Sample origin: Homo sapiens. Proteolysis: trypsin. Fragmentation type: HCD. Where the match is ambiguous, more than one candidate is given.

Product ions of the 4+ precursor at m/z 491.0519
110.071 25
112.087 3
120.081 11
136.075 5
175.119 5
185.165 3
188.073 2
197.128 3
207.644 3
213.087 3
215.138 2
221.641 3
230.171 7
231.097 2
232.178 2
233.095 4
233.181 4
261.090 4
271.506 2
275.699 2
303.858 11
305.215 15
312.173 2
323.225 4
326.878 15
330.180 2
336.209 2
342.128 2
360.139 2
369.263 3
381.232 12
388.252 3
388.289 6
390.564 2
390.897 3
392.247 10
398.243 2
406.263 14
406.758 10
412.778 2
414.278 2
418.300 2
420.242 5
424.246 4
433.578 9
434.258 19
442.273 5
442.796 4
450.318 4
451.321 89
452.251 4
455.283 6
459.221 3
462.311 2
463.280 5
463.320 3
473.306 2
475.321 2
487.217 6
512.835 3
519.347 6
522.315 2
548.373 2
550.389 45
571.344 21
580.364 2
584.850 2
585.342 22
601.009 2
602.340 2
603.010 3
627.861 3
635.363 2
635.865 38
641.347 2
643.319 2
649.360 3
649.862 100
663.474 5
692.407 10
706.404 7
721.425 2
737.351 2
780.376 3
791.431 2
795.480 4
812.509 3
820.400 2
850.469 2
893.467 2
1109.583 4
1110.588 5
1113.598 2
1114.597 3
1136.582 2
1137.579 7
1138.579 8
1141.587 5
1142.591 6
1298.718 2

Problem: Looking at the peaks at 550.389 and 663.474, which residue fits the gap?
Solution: The two peaks differ by 113.085; this matches leucine or isoleucine (L/I), residue mass 113.084.

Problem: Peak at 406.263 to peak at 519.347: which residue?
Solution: A gap of 113.084 fits leucine or isoleucine (L/I), residue mass 113.084.

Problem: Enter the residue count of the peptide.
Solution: 11 residues long.

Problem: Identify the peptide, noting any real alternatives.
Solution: (+304.21)-TIHRPPYEIVK(+304.21)
Est. probability: 0.99

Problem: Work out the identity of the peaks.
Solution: y1 +K(+304.21) 451.321, y2 +V 550.389, y2++ 275.699, y3 +I 663.474, b1 +(+304.21)-T 406.263, b2 +I 519.347, b4 +HR 812.509, b4++ 406.758, b4+++ 271.506, b5++ +P 455.283, b5+++ 303.858, b6+++ +P 336.209, b7++ +Y 585.342, b7+++ 390.564, b8 +E 1298.718, b8++ 649.862, b8+++ 433.578, b9++ +I 706.404, y4-NH3++ 388.252, b4-NH3 795.480, b4-NH3++ 398.243, b8-NH3++ 641.347, PPYE internal 487.217, Imm-H 110.071, Imm-R-NH3 112.087, Imm-Y 136.075, cleaved tag 305.215, b7+++ isotope 390.897

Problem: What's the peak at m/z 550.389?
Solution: m/z 550.389: y2, the last 2 residues (VK), charge 1+.

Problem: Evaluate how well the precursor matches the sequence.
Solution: The m/z calculates to 491.0512, so the error is +1.5 ppm.

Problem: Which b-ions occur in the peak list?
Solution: b1, b2, b4, b5, b6, b7, b8 and b9.